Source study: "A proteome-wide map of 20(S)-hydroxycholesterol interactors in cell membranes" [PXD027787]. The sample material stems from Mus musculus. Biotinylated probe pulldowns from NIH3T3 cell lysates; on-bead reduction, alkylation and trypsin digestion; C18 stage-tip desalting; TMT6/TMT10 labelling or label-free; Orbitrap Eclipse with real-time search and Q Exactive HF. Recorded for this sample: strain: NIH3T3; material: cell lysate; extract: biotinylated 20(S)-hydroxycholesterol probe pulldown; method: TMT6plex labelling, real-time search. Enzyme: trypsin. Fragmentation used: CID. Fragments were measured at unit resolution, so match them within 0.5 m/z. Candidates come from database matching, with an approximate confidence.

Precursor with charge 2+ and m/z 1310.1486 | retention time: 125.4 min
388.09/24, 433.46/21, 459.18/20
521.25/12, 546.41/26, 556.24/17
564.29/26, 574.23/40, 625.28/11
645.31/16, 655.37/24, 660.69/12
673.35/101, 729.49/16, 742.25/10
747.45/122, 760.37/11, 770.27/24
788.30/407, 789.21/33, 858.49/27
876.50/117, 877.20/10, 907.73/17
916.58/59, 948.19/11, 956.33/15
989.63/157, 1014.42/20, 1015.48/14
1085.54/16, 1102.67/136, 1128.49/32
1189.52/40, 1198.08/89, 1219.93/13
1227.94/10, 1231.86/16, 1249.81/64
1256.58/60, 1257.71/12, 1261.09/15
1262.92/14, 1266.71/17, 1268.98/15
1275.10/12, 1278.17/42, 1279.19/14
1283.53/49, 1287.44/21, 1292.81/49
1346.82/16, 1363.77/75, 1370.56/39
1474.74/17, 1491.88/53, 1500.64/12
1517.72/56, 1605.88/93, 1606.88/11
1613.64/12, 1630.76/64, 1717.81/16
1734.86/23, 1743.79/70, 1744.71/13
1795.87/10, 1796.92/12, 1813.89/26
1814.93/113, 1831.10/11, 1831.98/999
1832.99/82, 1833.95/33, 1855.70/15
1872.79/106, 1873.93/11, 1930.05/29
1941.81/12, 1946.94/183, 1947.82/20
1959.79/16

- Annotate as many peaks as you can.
  433.46 -> y2, 546.41 -> y3, 747.45 -> y5, 876.50 -> y6, 989.63 -> y7, 1102.67 -> y8, 1249.81 -> y9, 1363.77 -> y10, 1491.88 -> y11, 1605.88 -> y12, 1734.86 -> y13, 1831.98 -> y14, 916.58 -> y14^2, 1946.94 -> y15, 1198.08 -> y19^2, 388.09 -> b3, 574.23 -> b5, 673.35 -> b6, 788.30 -> b7, 1128.49 -> b10, 1256.58 -> b11, 1370.56 -> b12, 1517.72 -> b13, 1630.76 -> b14, 1743.79 -> b15, 1872.79 -> b16, 858.49 -> y6-18, 1813.89 -> y14-18, 1814.93 -> y14-17, 1930.05 -> y15-17, 655.37 -> b6-18, 770.27 -> b7-18, 789.21 -> b7 iso1, 1257.71 -> b11 iso1, 1606.88 -> y12 iso1, 1744.71 -> b15 iso1, 1832.99 -> y14 iso1, 1873.93 -> b16 iso1, 1947.82 -> y15 iso1

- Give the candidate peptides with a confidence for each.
  SHYADVDPENQNFLLESNLGK[TMT6plex]
Certainty: very high, 99%

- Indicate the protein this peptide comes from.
  Sodium-coupled neutral amino acid symporter 2 (Slc38a2, Q8CFE6), residues 39 to 59.

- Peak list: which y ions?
  y2, y3, y5, y6, y7, y8, y9, y10, y11, y12, y13, y14, y15 and y19.

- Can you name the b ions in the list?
  b3, b5, b6, b7, b10, b11, b12, b13, b14, b15 and b16.

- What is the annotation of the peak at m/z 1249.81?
  Peak at m/z 1249.81, assigned y9: the last 9 residues (FLLESNLGK), charge 1+.